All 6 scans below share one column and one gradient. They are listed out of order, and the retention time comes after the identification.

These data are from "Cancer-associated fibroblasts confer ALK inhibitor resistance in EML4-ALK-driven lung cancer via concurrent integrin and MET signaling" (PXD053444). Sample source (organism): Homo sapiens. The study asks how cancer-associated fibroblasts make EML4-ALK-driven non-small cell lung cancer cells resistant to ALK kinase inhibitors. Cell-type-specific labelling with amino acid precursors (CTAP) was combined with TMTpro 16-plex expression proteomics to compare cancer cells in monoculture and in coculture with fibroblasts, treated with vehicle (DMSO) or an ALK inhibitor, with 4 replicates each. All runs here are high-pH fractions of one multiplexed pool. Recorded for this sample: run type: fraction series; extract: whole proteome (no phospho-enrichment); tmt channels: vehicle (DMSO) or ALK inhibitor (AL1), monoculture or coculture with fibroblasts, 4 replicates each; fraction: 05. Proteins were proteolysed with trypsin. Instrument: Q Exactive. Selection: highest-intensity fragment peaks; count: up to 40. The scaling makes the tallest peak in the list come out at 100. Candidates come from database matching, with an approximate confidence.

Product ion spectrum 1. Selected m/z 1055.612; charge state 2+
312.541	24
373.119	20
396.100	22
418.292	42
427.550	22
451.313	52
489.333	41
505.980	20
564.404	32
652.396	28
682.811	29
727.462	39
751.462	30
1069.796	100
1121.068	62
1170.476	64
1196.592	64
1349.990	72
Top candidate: (tmtpro)-LAYVYQNNIYLK(tmtpro), almost certain, 99%
Marked peaks:
* 451.313 = y1
* 418.292 = b1
* 489.333 = b2
* 727.462 = y3
* 564.404 = y2
* 751.462 = b4
* 652.396 = b3
Retention time: 66.5 min

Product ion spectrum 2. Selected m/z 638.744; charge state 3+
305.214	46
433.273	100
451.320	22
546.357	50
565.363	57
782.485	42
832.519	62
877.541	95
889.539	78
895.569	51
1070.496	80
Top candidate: (tmtpro)-QIPRILGPGLNK(tmtpro), almost certain, 99%
Marked peaks:
* 433.273 = b1
* 889.539 = y6
* 832.519 = y5
* 565.363 = y2
* 895.569 = b5-NH3
* 546.357 = b2
* 305.214 = whole tag
* 782.485 = b4-NH3
* 451.320 = y1
Retention time: 54.1 min

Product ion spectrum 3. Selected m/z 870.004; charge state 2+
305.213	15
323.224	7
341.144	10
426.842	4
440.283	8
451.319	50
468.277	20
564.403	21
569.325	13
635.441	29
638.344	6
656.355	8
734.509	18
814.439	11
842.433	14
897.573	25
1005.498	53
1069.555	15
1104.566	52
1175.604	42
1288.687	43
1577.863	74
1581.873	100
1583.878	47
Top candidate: (tmtpro)-YTSWYVALK(tmtpro), almost certain, 99%
Marked peaks:
* 1005.498 = b5
* 1104.566 = b6
* 451.319 = y1
* 1288.687 = b8
* 1175.604 = b7
* 635.441 = y3
* 897.573 = y5
* 564.403 = y2
* 468.277 = b1
* 734.509 = y4
* 305.213 = whole tag
* 842.433 = b4
* 569.325 = b2
* 814.439 = a4
* 440.283 = a1
* 656.355 = b3
* 638.344 = b3-H2O
Retention time: 67.2 min

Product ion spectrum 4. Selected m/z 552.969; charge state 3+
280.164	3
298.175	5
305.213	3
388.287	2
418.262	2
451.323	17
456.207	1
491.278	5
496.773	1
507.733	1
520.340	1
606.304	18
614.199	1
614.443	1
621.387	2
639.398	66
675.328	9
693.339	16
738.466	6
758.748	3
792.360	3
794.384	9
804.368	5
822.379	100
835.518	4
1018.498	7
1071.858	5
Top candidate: (tmtpro)-GEDSEPVTSK(tmtpro), almost certain, 99%
Marked peaks:
* 822.379 = b5
* 639.398 = y3
* 606.304 = b3
* 451.323 = y1
* 693.339 = b4
* 794.384 = a5
* 675.328 = b4-H2O
* 1018.498 = b7
* 738.466 = y4
* 298.175 = int PVT
* 804.368 = b5-H2O
* 491.278 = b2
* 835.518 = y5
* 280.164 = int PVT-H2O
* 305.213 = whole tag
* 621.387 = y3-H2O
* 418.262 = y5^2
* 520.340 = y2-H2O
Retention time: 35.3 min

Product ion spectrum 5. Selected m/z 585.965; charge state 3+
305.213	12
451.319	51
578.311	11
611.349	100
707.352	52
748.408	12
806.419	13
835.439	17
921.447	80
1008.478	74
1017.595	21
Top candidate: (tmtpro)-GSEEVDSHC(cam)K(tmtpro), almost certain, 99%
Marked peaks:
* 611.349 = y2
* 921.447 = b6
* 1008.478 = b7
* 707.352 = b4
* 451.319 = y1
* 835.439 = y4
* 806.419 = b5
* 748.408 = y3
* 305.213 = whole tag
* 578.311 = b3
Retention time: 27.6 min

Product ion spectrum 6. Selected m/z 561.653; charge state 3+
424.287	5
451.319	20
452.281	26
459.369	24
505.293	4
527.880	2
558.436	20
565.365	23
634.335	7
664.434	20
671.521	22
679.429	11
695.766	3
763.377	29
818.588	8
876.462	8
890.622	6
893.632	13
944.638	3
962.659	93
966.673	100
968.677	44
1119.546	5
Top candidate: (tmtpro)-AEEELQDIK(tmtpro), almost certain, 99%
Marked peaks:
* 763.377 = b4
* 451.319 = y1
* 679.429 = y3
* 876.462 = b5
* 634.335 = b3
* 1119.546 = b7
* 505.293 = b2
Retention time: 51.3 min